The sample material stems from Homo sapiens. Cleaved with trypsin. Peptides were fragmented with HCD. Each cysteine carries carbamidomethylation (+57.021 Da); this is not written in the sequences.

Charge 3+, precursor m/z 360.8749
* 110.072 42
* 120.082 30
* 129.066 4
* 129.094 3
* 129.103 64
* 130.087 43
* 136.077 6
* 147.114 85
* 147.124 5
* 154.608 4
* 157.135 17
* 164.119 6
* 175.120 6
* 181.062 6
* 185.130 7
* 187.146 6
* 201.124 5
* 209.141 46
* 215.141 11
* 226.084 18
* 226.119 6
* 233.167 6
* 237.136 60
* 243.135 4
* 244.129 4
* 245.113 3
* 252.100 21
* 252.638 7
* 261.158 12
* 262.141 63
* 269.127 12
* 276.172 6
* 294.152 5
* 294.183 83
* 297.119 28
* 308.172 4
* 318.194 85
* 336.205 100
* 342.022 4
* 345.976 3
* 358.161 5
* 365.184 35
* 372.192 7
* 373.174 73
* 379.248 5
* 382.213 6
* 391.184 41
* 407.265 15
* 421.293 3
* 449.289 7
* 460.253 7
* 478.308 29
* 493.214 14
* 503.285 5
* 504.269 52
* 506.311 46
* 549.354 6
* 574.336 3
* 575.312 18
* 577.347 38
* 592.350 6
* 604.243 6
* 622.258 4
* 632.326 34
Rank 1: HVVLGAIEN[+0.9840]K [high, 99%]
Modified residues: deamidation on N9 | Elemental formula: C48H81N13O15 | Calculated monoisotopic mass: 1079.5975 Da | Precursor error: +5.0 ppm | Backbone bonds with an ion: 8 of 9 | Protein: N-alpha-acetyltransferase 10 (NAA10, P41227) | Protein positions: 170-179 | Neutral mass: 1079.603 Da | Order not fixed by the main ion series: H1-V2
Peak annotations: imm H (110.072), internal GA (129.066), y1-H2O (129.103), y1-NH3 (130.087), y1 (147.114), internal AI-CO (157.135), internal AI (185.130), a2 (209.141), internal IE-CO (215.141), b2 (237.136), internal IE (243.135), y2-H2O (244.129), y2-NH3 (245.113), y4^2 (252.638), y2 (262.141), b3-H2O (318.194), b3 (336.205), internal IEN[+0.9840] (358.161), y3-H2O (373.174), y3 (391.184), a4 (421.293), b4 (449.289), y4 (504.269), b5 (506.311), a6 (549.354), y5 (575.312), b6 (577.347), y6 (632.326)